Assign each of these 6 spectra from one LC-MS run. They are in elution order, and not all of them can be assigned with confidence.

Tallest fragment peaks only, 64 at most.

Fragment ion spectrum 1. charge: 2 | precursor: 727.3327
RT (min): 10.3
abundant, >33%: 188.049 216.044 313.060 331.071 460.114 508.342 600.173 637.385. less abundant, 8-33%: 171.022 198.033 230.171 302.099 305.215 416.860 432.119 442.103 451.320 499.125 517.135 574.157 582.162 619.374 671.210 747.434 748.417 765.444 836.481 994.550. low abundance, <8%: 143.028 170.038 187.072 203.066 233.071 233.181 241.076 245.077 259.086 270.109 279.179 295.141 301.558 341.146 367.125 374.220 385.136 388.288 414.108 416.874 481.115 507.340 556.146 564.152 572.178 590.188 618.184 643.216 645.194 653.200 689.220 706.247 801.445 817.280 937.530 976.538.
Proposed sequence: [Acetyl]-SY[Phospho]C[Carbamidomethyl]RQEGK[TMTpro]
ID confidence: 60%
Other candidates: [Acetyl]-S[Phospho]YC[Carbamidomethyl]RQEGK[TMTpro] [30%]
The fragments leave the site open.
Ion assignments, assuming the first: 216.044 immonium Y(ph); 508.342 y2+; 637.385 y3+; 451.320 y1+; 748.417 y4-NH3+; 765.444 y4+; 619.374 y3-H2O+; 305.215 cleaved tag; 747.434 y4-H2O+; 374.220 y4-H2O++

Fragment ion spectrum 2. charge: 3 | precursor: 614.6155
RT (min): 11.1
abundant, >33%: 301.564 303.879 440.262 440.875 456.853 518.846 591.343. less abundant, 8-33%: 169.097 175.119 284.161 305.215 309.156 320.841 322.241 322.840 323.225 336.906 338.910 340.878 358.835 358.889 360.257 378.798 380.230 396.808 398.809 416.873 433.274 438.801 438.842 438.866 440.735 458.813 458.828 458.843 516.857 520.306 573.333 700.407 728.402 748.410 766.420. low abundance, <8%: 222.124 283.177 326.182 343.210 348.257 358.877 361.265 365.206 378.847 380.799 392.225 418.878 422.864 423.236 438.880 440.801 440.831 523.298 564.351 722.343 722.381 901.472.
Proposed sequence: [TMTpro]-GASAHT[Phospho]S[Phospho]PQTPPAR
ID confidence: 65%
Other candidates: [TMTpro]-GASAHTS[Phospho]PQT[Phospho]PPAR [25%]; [TMTpro]-GASAHT[Phospho]SPQT[Phospho]PPAR [10%]
The fragments leave the site open.
Ion assignments, assuming the first: 440.262 y4+; 591.343 b4+; 520.306 b3+; 175.119 y1+; 305.215 cleaved tag; 748.410 y7-H2O+; 433.274 b2+; 573.333 b4-H2O+; 728.402 b5+; 700.407 a5+; 766.420 y7+; 343.210 y3+; 523.298 y5-H2O+; 326.182 y3-NH3+; 423.236 y4-NH3+

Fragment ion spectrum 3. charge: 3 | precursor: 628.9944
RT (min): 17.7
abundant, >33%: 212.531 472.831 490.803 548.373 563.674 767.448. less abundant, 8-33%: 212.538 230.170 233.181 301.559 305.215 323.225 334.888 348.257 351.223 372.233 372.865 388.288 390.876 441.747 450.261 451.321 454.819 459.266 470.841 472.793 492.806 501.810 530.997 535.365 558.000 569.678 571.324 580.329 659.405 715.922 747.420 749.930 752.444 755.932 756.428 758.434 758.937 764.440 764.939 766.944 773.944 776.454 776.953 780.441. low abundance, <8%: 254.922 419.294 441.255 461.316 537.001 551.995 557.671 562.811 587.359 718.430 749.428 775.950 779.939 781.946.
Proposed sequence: [TMTpro]-RGS[Phospho]RS[Phospho]SIEPK[TMTpro]
ID confidence: 55%
Other candidates: [TMTpro]-RGS[Phospho]RSS[Phospho]IEPK[TMTpro] [35%]
The fragments leave the site open.
Ion assignments, assuming the first: 548.373 y2+; 305.215 cleaved tag; 451.321 y1+; 659.405 y3-H2O+; 372.233 b4-H3PO4++; 461.316 b1+; 587.359 b3-H3PO4+

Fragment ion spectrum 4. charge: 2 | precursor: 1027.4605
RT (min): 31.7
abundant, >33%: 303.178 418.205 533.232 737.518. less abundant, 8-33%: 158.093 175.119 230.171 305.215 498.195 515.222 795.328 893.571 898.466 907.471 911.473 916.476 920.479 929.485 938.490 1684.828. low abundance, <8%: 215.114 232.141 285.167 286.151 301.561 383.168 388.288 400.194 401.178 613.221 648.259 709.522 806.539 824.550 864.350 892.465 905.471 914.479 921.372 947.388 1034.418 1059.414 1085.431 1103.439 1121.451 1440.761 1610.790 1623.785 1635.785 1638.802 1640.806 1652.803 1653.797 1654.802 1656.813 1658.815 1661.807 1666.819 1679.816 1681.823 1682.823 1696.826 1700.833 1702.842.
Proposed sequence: [TMTpro]-K[TMTpro]SS[Phospho]TS[Phospho]FDDDAGR
ID confidence: 65%
Other candidates: [TMTpro]-K[TMTpro]SST[Phospho]S[Phospho]FDDDAGR [25%]; [TMTpro]-K[TMTpro]S[Phospho]STS[Phospho]FDDDAGR [5%]
The fragments leave the site open.
Ion assignments, assuming the first: 303.178 y3+; 418.205 y4+; 533.232 y5+; 737.518 b1+; 175.119 y1+; 158.093 y1-NH3+; 795.328 y7+; 893.571 b3-H3PO4+; 305.215 cleaved tag; 515.222 y5-H2O+; 709.522 a1+; 864.350 y8-H3PO4+; 232.141 y2+; 824.550 b2+; 648.259 y6+; 215.114 y2-NH3+; 286.151 y3-NH3+; 400.194 y4-H2O+; 401.178 y4-NH3+; 285.167 y3-H2O+; 806.539 b2-H2O+

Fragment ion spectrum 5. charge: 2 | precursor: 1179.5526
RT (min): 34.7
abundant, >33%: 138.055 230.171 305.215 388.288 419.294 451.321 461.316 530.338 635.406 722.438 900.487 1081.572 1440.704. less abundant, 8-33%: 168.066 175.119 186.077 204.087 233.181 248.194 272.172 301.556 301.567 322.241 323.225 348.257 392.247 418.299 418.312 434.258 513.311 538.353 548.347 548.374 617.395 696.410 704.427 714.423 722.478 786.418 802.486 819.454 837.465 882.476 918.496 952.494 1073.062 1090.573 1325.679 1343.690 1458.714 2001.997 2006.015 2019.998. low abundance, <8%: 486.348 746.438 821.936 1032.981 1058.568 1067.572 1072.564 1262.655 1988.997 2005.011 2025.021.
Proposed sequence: [TMTpro]-RSPS[Phospho]ADQS[Phospho]LDDSPSK[TMTpro]
ID confidence: 35%
Other candidates: [TMTpro]-RS[Phospho]PSADQS[Phospho]LDDSPSK[TMTpro] [25%]; [TMTpro]-RSPS[Phospho]ADQSLDDS[Phospho]PSK[TMTpro] [20%]; [TMTpro]-RS[Phospho]PSADQSLDDS[Phospho]PSK[TMTpro] [15%]
The fragments leave the site open.
Ion assignments, assuming the first: 722.438 y4+; 635.406 y3+; 530.338 b2-H2O+; 451.321 y1+; 305.215 cleaved tag; 900.487 b6-H3PO4+; 461.316 b1+; 837.465 y5+; 714.423 b4-H3PO4+; 548.347 b2+; 704.427 y4-H2O+; 819.454 y5-H2O+; 617.395 y3-H2O+; 952.494 y6+; 538.353 y2+; 1262.655 y9-H3PO4+

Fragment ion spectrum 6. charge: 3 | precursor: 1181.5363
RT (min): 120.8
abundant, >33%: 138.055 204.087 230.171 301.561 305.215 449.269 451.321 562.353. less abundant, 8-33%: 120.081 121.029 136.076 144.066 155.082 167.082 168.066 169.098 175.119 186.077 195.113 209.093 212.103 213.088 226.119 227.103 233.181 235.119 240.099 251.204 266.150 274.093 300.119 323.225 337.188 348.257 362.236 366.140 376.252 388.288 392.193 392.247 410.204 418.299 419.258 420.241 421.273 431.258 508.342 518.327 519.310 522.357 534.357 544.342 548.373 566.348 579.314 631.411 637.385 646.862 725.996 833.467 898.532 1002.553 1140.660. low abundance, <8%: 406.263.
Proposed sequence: [TMTpro]-NVLSDS[Phospho]VES[Phospho]SDDEFFDAREEVAEGK[TMTpro]
ID confidence: 30%
Other candidates: [TMTpro]-NVLSDS[Phospho]VESS[Phospho]DDEFFDAREEVAEGK[TMTpro] [25%]; [TMTpro]-NVLS[Phospho]DS[Phospho]VESSDDEFFDAREEVAEGK[TMTpro] [15%]; [TMTpro]-NVLS[Phospho]DSVES[Phospho]SDDEFFDAREEVAEGK[TMTpro] [10%]
The fragments leave the site open.
Ion assignments, assuming the first: 451.321 y1+; 305.215 cleaved tag; 419.258 b1+; 518.327 b2+; 646.862 y9++; 637.385 y3+; 120.081 immonium F; 508.342 y2+; 631.411 b3+; 833.467 b5+

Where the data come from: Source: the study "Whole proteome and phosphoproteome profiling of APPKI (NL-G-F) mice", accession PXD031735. The sample material stems from Mus musculus. Brains lysed, digested, labeled with 16 TMT tags and pooled; basic pH RP fractionation, 95% phosphopeptide enrichment and 5% whole proteome; nano-LC 2.5 h (proteome) or 4 h (phospho) gradient on Q Exactive HF. Experimental condition: material: brain. Protein digestion was performed with trypsin. Mass spectrometer Q Exactive HF, fragmentation HCD.